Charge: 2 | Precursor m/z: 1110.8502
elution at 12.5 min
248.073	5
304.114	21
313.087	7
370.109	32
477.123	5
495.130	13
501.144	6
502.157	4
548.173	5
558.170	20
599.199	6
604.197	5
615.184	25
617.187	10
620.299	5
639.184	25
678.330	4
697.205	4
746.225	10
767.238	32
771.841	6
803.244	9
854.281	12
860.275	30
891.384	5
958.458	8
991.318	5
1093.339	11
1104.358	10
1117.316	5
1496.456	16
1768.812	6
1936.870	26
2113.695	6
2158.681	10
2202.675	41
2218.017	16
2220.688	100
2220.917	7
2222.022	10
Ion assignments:
y2: 313.087
y3: 370.109
y4: 501.144
y5: 558.170
y6: 615.184
y7: 746.225
y8: 803.244
y9: 860.275
y10: 991.318
b2: 248.073
b4: 495.130
b6: 639.184
b8: 767.238
b9: 854.281
b4-H2O: 477.123
prec: 2220.688
Best match: SC(+57.02)SC(+57.02)GSGASDM(+15.99)GGMGGMGGMGMM(+31.99)
Assignment confidence: about even, 55%
Lower-ranked matches: SC(+57.02)SC(+57.02)GSGASDM(+15.99)GGMGGMGGMGM(+31.99)M (less likely, 30%)
Source protein: Chaperonin GroEL (groEL, B2UKV8)
Residues: 528-550
Organism: Akkermansia muciniphila

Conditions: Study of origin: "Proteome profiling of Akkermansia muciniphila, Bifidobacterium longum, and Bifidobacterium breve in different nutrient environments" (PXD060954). Species: Akkermansia muciniphila ATCC BAA-835. Experimental condition: strain: ATCC BAA-835; treatment: monoculture; medium: BHI base medium; material: cell pellet; time: 24 h. Digest: trypsin. The measurements were made on timsTOF Pro.